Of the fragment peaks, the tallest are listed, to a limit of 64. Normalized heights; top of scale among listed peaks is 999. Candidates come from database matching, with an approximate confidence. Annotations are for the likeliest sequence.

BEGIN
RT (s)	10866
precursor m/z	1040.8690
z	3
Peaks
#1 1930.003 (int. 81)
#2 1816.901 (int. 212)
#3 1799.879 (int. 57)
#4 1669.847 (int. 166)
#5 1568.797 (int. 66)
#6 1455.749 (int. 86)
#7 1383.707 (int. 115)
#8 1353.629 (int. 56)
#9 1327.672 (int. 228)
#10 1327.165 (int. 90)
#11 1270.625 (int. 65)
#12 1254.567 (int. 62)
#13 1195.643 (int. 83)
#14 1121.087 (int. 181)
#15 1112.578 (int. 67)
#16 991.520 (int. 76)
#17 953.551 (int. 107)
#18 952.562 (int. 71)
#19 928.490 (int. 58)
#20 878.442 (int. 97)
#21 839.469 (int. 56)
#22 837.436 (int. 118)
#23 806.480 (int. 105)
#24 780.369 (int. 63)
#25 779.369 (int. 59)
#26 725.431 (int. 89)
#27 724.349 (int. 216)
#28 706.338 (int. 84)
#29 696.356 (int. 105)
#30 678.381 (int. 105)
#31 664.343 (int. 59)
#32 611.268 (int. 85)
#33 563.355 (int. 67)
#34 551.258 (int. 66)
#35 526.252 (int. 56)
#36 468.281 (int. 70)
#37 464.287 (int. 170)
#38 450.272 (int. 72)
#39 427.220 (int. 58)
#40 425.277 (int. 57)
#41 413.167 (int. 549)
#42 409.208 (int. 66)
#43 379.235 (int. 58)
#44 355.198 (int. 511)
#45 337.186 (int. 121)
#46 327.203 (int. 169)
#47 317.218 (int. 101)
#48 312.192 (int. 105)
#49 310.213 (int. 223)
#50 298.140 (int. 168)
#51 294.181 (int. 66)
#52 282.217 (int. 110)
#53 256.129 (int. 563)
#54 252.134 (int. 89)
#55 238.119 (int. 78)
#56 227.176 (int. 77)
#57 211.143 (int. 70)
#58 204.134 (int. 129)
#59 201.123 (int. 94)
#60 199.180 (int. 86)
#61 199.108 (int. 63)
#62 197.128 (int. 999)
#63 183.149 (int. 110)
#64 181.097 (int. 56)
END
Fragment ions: 204.134 -> y2 +GK | 317.218 -> y3 +L | 464.287 -> y4 +F | 563.355 -> y5 +V | 678.381 -> y6 +D | 806.480 -> y7 +K | 953.551 -> y8 +F | 1195.643 -> y10 +NQ | 1383.707 -> y12 +GM | 1568.797 -> y14 +NA | 1669.847 -> y15 +T | 1816.901 -> y16 +F | 1930.003 -> y17 +L | 1121.087 -> y20++ +PTL | 1327.165 -> y24++ | 256.129 -> b3 +SAP | 355.198 -> b4 +V | 468.281 -> b5 +I | 1799.879 -> y16-NH3 | 1112.578 -> y20-NH3++ | 238.119 -> b3-H2O | 337.186 -> b4-H2O | 450.272 -> b5-H2O | 1270.625 -> b24-H2O++ | 327.203 -> a4 | 181.097 -> int(PT-H2O) | 183.149 -> int(IP-CO) | 197.128 -> int(PV) | 199.108 -> int(PT) | 199.180 -> int(LL-CO) | 211.143 -> int(IP) | 227.176 -> int(LL) | 294.181 -> int(PTL-H2O) | 298.140 -> int(PAE) | 310.213 -> int(PVI) | 312.192 -> int(PTL) | 413.167 -> int(PAED) | 425.277 -> int(PTLL) | 427.220 -> int(DPTL) | 611.268 -> int(PAEDPT) | 1327.672 -> y24++ isotope
Peptide: SAPVIPAEDPTLLFTNAGMNQFKDVFLGK
Probability correct: 99%
PTMs: none; Monoisotopic mass: 3119.6002 Da; Matched intensity: 78%; Backbone bonds with an ion: 17 of 28; From protein: Alanine--tRNA ligase (alaS, Q8KG04); Protein's organism: Chlorobaculum tepidum

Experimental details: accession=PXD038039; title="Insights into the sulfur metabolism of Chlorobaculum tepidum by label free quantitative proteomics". The sample comes from Chlorobaculum tepidum TLS. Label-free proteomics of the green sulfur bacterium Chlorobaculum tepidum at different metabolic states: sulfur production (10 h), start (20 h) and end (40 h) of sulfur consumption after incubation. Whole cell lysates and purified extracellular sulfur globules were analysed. Sample details: material: whole cell lysate; time: 20 hours post incubation. Proteins were digested with trypsin. The experiment used HCD for fragmentation.